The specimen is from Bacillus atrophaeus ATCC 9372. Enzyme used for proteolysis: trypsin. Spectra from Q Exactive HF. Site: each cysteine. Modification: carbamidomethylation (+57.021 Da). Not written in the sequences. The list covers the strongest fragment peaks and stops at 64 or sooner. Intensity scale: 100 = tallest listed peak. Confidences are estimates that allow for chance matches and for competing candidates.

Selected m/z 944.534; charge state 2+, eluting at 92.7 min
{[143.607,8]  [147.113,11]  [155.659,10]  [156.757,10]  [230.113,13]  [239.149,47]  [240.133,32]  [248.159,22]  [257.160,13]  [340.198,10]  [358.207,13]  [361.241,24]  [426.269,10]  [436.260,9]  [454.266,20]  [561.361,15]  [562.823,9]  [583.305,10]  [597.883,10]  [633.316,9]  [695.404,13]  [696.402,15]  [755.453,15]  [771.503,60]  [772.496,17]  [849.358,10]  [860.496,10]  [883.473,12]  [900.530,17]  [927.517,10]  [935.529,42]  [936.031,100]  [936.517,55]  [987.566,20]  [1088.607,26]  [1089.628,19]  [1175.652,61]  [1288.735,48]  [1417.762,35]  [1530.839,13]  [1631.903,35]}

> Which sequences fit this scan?
QKTIELSTSEPISLLTK
Confidence: 99%

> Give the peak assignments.
mz,ion
147.113,y1+
239.149,b2-H2O+
240.133,b2-NH3+
248.159,y2+
257.160,b2+
340.198,b3-H2O+
358.207,b3+
361.241,y3+
454.266,b4-NH3+
561.361,y5+
583.305,b5-NH3+
695.404,b6-H2O+
696.402,b6-NH3+
771.503,y7+
883.473,b8-H2O+
900.530,y8+
935.529,precursor-H2O++
936.031,precursor-NH3++
987.566,y9+
1088.607,y10+
1175.652,y11+
1288.735,y12+
1417.762,y13+
1530.839,y14+
1631.903,y15+

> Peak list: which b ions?
b2 and b3.

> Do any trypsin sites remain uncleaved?
Cleavage was missed after K2, for a total of 1.

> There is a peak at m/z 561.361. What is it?
The identity of the m/z 561.361 peak is y5+: the last 5 residues (SLLTK), charge 1+.

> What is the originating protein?
serine-type D-Ala-D-Ala carboxypeptidase (BATR1942_10020, A0ABM5LYH5), residues 302 to 318.